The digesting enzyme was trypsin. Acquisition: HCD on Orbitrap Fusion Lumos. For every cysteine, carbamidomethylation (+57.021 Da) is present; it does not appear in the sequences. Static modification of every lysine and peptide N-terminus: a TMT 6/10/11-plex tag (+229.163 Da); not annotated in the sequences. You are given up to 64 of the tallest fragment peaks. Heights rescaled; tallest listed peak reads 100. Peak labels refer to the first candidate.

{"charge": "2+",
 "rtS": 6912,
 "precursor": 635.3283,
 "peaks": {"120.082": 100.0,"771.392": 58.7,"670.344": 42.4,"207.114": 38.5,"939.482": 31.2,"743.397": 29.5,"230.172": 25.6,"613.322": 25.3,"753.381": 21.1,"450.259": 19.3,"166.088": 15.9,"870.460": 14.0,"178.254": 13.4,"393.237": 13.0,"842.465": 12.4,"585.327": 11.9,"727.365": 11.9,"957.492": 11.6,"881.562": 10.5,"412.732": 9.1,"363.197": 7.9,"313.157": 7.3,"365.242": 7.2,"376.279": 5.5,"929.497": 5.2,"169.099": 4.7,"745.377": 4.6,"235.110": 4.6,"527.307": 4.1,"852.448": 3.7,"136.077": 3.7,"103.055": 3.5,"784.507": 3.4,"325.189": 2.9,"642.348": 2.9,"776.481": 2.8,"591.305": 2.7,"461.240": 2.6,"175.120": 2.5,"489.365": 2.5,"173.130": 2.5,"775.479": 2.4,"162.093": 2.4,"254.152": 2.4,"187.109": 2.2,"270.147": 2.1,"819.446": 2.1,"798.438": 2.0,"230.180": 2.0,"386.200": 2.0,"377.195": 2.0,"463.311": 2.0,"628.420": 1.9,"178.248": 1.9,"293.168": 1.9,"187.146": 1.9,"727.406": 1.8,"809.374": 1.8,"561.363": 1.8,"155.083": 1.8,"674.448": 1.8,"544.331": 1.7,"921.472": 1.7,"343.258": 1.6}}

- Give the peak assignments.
  120.082,immonium F
136.077,immonium Y
166.088,y1
169.099,internal VS-H2O
187.109,internal VS
207.114,internal SF-CO
230.172,tag ion
235.110,internal SF
313.157,y2
365.242,a1
393.237,b1
450.259,b2
585.327,a3
613.322,b3
642.348,a4
670.344,b4
743.397,a5
753.381,b5-H2O
771.392,b5
842.465,a6
852.448,b6-H2O
870.460,b6
929.497,a7
939.482,b7-H2O
957.492,b7

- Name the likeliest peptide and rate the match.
  YGYGTVSFF (0.99)

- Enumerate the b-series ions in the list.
  b1, b2, b3, b4, b5, b6 and b7.